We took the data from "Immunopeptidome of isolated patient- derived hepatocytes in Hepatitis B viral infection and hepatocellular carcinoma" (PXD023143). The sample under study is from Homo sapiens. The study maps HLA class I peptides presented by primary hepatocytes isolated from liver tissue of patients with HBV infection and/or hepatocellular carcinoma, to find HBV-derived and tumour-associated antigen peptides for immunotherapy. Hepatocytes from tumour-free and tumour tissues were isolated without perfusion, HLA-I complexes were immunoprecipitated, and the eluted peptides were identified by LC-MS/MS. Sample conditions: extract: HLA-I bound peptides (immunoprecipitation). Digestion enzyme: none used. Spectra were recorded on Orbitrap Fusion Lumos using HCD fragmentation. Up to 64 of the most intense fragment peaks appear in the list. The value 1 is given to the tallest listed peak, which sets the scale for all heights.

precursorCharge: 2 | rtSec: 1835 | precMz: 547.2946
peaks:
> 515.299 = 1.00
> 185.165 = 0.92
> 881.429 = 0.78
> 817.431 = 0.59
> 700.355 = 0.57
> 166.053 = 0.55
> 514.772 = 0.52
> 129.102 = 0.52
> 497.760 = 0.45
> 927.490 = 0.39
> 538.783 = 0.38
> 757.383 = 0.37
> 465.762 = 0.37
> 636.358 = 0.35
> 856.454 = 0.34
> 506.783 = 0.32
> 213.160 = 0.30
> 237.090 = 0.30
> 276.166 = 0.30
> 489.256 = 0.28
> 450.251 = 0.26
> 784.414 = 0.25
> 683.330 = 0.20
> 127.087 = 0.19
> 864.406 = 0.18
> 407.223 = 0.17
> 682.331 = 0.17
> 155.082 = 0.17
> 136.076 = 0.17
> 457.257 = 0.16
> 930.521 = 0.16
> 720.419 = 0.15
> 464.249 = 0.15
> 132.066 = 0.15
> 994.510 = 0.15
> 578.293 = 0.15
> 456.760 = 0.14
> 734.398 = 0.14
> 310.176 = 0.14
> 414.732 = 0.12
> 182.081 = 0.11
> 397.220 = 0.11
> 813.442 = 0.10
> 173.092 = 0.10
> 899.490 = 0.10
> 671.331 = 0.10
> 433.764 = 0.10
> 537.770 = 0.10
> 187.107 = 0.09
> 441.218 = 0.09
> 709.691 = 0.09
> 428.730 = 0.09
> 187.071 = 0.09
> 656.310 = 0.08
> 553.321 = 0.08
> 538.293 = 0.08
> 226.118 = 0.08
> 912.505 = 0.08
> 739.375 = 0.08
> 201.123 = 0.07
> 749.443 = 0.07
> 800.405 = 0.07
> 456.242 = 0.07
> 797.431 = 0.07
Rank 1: VIM[Oxidation]RPGNKY (firm, 99%)
Mods: oxidation on M3
Elemental formula: C48H80N14O13S
Calculated monoisotopic mass: 1092.5750 Da
Mass error: -0.3 ppm
Intensity explained: 47%
Bond coverage: 6 of 8
Protein's organism: Homo sapiens
Precursor neutral mass: 1092.575 Da
Residues whose order the peaks leave open: P5-N7
Peak annotations:
ion	m/z
parent-64^2+	515.299
a2	185.165
y7	881.429
y7-64	817.431
y8^2+	497.760
parent-17^2+	538.783
y8-64^2+	465.762
b2	213.160
b7	784.414
y7-17	864.406
Imm-Y	136.076
b8^2+ isotope	457.257
y8-64	930.521
b7-64	720.419
y8	994.510
y5	578.293
b8^2+	456.760
y6	734.398
y2	310.176
y1	182.081
int. PGNK	397.220
y7^2+	441.218
parent-18^2+	538.293
b8	912.505